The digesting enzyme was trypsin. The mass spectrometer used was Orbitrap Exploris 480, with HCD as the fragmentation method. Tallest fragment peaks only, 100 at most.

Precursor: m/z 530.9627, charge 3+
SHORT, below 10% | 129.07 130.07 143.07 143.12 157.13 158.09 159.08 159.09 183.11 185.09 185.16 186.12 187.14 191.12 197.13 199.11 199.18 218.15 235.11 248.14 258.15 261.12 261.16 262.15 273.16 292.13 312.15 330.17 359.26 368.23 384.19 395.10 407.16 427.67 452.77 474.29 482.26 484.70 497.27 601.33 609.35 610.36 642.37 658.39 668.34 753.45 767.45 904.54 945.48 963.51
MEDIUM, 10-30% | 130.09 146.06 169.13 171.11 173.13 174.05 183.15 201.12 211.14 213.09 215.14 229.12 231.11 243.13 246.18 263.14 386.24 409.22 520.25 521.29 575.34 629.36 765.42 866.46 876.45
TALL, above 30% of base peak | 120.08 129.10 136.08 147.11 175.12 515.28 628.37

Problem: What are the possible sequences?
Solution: SGKIELPTW[Trp->Kynurenin]TDIVK
Estimated confidence: 90%

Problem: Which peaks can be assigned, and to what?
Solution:
- y1, 147.11
- y2, 246.18
- y3, 359.26
- y4, 474.29
- y5, 575.34
- y6, 765.42
- y7, 866.46
- y8, 963.51
- y8++, 482.26
- b3, 273.16
- b4, 386.24
- b5, 515.28
- b5++, 258.15
- b6, 628.37
- y1-H2O, 129.10
- y1-NH3, 130.09
- b4-H2O, 368.23
- b5-H2O, 497.27
- b6-H2O, 610.36
- int(TDI-H2O), 312.15
- int(TDI), 330.17
- int(W[Trp->Kynurenin]TD), 407.16
- immonium W, 159.09

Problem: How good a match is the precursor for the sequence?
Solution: A theoretical m/z of 530.9628 puts the error at -0.1 ppm.